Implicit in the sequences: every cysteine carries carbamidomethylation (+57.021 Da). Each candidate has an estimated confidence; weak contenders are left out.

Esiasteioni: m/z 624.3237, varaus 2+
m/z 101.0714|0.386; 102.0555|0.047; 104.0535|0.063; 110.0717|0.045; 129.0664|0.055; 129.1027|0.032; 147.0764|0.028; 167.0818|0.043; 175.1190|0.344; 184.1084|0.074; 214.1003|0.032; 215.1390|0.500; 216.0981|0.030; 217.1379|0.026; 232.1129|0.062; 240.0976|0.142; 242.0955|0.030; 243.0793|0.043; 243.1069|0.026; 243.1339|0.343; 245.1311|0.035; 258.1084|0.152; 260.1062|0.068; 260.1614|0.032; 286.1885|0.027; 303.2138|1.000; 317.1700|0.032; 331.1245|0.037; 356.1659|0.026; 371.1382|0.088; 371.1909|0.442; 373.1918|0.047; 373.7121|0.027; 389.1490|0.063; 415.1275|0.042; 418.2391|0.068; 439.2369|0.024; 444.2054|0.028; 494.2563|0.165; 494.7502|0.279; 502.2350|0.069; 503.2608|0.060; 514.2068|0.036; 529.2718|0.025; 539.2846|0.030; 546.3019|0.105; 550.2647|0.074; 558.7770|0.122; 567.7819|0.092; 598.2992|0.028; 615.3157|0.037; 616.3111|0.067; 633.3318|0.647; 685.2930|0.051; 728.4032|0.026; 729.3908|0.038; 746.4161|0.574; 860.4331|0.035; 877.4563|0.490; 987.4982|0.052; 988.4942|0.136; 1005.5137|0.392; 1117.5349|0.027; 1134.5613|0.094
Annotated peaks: y1 175.1190; y2 303.2138; y3 418.2391; y4 546.3019; y5 633.3318; y5++ 317.1700; y6 746.4161; y6++ 373.7121; y7 877.4563; y8 1005.5137; y8++ 503.2608; y9 1134.5613; y9++ 567.7819; b2 243.1339; b3 371.1909; b4 502.2350; b5 615.3157; y2-NH3 286.1885; y4-NH3 529.2718; y5-NH3 616.3111; y6-H2O 728.4032; y6-NH3 729.3908; y7-NH3 860.4331; y8-H2O 987.4982; y8-NH3 988.4942; y8-H2O++ 494.2563; y8-NH3++ 494.7502; y9-NH3 1117.5349; y9-H2O++ 558.7770; a2 215.1390; internal SQ 216.0981; internal ML-CO 217.1379; internal QM-CO 232.1129; internal EQ-H2O 240.0976; internal ML 245.1311; internal EQ 258.1084; internal QM 260.1062; internal SQD 331.1245; internal EQM-H2O 371.1382; internal QML 373.1918; internal EQM 389.1490; internal LSQD 444.2054; imm(Q) 101.0714; imm(E) 102.0555; imm(M) 104.0535
Candidate: IEQMLSQDKR (secure, 99%)
Mods: none | Chemical formula: C51H90N16O18S | Calculated mass: 1246.6340 Da | Mass error: -0.9 ppm | Bond coverage: 9 of 9 | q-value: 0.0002 | Observed mass: 1246.633 Da | Order not fixed by the main ion series: none

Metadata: enzyme=trypsin. MS instrument: Q Exactive HF | fragmentation: HCD.